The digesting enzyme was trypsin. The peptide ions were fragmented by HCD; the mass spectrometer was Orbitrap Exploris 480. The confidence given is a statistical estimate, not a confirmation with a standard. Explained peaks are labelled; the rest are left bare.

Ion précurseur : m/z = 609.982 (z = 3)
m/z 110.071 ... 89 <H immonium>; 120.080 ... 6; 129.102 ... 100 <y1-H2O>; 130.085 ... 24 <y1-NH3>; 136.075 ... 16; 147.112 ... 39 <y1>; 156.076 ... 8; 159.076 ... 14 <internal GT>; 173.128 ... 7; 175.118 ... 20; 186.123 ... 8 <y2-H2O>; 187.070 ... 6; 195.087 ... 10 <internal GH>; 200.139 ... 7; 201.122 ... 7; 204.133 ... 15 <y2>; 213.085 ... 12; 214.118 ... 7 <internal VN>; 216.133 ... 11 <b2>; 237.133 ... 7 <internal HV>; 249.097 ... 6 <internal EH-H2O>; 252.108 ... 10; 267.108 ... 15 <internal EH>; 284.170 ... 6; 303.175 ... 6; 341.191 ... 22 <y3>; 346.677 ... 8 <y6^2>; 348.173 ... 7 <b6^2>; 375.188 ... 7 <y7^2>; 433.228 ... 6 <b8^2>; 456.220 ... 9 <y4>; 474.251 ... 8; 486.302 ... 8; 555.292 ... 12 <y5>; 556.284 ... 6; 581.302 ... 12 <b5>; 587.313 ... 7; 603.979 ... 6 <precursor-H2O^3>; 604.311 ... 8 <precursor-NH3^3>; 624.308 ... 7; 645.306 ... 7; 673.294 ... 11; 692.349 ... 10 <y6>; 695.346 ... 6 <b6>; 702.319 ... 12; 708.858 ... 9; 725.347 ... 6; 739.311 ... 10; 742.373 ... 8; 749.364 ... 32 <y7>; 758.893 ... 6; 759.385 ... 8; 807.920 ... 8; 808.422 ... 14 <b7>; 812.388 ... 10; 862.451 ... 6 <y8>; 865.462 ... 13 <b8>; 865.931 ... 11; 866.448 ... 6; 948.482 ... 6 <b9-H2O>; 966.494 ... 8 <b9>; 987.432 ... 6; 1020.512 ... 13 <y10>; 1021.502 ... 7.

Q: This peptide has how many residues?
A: Residue count: 17.

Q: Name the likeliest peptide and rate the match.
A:
1. SKEHVNIGTIGHVDHGK (prob. 99%)

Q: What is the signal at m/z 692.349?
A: The ion y6 gives the peak at m/z 692.349; it corresponds to the last 6 residues (HVDHGK), charge 1+.

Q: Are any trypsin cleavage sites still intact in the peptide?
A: The sequence shows 1: after K2.